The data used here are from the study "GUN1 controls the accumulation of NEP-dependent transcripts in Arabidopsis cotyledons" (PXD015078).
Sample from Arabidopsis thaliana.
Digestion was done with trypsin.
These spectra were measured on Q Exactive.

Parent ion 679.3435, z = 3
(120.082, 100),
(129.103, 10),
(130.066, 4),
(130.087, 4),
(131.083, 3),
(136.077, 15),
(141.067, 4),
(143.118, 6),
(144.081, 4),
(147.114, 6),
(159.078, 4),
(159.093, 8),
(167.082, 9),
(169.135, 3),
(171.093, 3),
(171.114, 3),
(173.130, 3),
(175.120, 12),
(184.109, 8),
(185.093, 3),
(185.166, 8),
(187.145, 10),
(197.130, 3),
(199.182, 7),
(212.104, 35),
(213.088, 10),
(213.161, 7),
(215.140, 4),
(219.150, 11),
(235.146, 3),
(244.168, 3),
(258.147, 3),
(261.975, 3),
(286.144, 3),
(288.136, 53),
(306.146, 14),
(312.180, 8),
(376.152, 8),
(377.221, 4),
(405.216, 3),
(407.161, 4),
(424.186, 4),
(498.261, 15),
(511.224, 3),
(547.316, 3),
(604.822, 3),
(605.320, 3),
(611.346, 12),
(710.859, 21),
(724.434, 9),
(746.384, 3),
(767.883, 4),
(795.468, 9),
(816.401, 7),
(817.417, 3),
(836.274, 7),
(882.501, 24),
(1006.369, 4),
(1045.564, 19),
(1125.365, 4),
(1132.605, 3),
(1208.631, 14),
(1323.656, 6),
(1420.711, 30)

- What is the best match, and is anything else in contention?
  {"GTFVPNPDYYSALLWHR": "high, 99%"}

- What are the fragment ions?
  imm(F) (120.082), b3-H2O (288.136), int. PN (212.104), y11 (1420.711), y7 (882.501), y11++ (710.859), y8 (1045.564), y3 (498.261), imm(Y) (136.077), b3 (306.146), y9 (1208.631), y1 (175.120), y4 (611.346), int. PD (213.088), y6 (795.468), y5 (724.434), int. PN-CO (184.109), int. PDY (376.152), y2 (312.180), imm(W) (159.093), y13++ (816.401), y10 (1323.656), a4 (377.221), int. PNPD (424.186), b2 (159.078), y12++ (767.883), b2-H2O (141.067), int. VP-CO (169.135), b4 (405.216), a2 (131.083), y9++ isotope (605.320), int. VP (197.130), int. PD-CO (185.093), y9++ (604.822)